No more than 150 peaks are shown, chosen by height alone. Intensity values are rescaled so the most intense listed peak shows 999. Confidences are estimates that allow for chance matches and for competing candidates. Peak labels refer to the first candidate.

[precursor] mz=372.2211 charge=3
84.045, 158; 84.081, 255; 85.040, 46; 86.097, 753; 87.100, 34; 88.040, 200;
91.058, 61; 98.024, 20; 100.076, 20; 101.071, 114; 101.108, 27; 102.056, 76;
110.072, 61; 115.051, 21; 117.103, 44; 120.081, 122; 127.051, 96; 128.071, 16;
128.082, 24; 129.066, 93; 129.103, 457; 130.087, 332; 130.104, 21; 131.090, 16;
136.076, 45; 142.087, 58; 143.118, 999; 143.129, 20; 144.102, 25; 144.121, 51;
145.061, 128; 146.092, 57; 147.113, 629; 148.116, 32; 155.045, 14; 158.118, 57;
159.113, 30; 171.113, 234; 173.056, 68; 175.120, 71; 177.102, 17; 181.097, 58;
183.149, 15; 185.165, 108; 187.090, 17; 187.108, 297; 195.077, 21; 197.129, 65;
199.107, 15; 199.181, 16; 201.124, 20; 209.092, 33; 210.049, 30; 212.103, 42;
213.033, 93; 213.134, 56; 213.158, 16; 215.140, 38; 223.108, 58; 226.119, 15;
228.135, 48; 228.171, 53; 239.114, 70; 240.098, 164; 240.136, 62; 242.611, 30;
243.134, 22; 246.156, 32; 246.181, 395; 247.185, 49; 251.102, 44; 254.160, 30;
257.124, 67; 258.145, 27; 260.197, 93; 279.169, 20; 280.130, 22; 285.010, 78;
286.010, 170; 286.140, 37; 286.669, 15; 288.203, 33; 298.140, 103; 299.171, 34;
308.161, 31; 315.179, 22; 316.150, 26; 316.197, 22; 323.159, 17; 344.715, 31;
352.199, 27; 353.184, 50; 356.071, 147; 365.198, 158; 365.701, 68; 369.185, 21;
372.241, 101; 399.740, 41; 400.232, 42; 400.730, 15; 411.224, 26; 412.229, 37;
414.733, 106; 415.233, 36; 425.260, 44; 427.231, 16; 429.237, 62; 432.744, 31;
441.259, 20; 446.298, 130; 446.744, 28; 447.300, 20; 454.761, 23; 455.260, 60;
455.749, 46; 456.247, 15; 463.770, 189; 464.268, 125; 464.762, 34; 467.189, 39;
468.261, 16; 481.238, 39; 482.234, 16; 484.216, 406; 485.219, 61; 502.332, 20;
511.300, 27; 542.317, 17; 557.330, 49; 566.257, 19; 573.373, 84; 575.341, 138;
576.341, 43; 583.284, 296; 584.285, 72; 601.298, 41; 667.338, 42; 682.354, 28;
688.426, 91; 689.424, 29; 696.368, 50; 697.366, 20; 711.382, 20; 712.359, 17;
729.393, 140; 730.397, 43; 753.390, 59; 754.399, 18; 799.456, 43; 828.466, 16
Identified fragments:
84.045 immonium E-H2O
84.081 immonium K-NH3
86.097 immonium L/I
87.100 immonium L/I+i
101.071 immonium Q
101.108 immonium K
102.056 immonium E
129.103 y1-H2O
130.087 y1-NH3
130.104 y1-H2O+i
131.090 y1-NH3+i
143.118 a2
144.121 a2+i
147.113 y1
148.116 y1+i
171.113 b2
215.140 y3-NH3(2+)
260.197 y2
279.169 y4-H2O(2+)
299.171 b3
344.715 y5(2+)
399.740 y6-H2O(2+)
400.232 y6-NH3(2+)
400.730 y6-NH3(2+)+i
411.224 int. LEK(cm)-H2O
427.231 b4
429.237 int. LEK(cm)
446.298 y3
447.300 y3+i
463.770 y7-H2O(2+)
464.268 y7-H2O(2+)+i
542.317 int. LEK(cm)I
557.330 y4-H2O
575.341 y4
576.341 y4+i
688.426 y5
689.424 y5+i
799.456 y6-NH3
Peptide call: AVQQLEK(cm)IK
Probability: 75%
Precursor neutral mass: 1113.641 Da

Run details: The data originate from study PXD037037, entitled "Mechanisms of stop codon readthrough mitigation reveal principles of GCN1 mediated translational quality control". Organisms in this study: Caenorhabditis elegans and Homo sapiens. Digestion of the proteins employed trypsin. Fragmentation by HCD; spectra measured on Q Exactive HF.